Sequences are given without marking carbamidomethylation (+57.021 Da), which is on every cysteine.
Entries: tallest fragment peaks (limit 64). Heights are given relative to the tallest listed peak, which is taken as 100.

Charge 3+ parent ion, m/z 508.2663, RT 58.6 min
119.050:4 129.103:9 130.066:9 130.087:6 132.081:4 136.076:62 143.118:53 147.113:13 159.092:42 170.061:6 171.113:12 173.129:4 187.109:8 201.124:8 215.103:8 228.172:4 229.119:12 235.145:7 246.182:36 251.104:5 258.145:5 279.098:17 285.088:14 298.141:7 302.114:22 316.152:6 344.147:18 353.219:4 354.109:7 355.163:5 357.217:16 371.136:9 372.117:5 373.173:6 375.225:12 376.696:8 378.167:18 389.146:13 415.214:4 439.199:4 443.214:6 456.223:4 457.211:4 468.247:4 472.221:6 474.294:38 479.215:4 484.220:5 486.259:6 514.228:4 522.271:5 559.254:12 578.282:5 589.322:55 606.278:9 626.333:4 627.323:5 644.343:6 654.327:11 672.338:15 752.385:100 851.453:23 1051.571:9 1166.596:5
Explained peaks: 129.103 -> y(1)-H2O, 130.087 -> y(1)-NH3, 136.076 -> imm Y, 143.118 -> a(2), 147.113 -> y(1), 159.092 -> imm W, 171.113 -> b(2), 173.129 -> internal SL-CO, 187.109 -> internal DV-CO, 201.124 -> internal SL, 215.103 -> internal DV, 228.172 -> y(2)-H2O, 229.119 -> internal VE, 246.182 -> y(2), 251.104 -> internal YD-CO, 279.098 -> internal YD, 298.141 -> internal DSL-H2O, 302.114 -> internal WD, 316.152 -> internal DSL, 344.147 -> internal DVE, 357.217 -> y(3)-H2O, 371.136 -> internal WDS-H2O, 375.225 -> y(3), 376.696 -> y(6)++, 378.167 -> internal VYD, 389.146 -> internal WDS, 443.214 -> internal DVEV, 472.221 -> b(4), 474.294 -> y(4), 559.254 -> b(5), 589.322 -> y(5), 644.343 -> a(6), 654.327 -> b(6)-H2O, 672.338 -> b(6), 752.385 -> y(6), 851.453 -> y(7), 1051.571 -> y(9), 1166.596 -> y(10)
Leading candidate: GLWDSLVYDVEVK 0.99
Chemical formula: C71H107N15O22 | Bonds covered: 11 of 12 | Protein: Pachytene checkpoint protein 2 homolog (TRIP13, Q15645) | Residues: 134-146

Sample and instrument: The material is from Homo sapiens. Spectra were acquired by HCD fragmentation.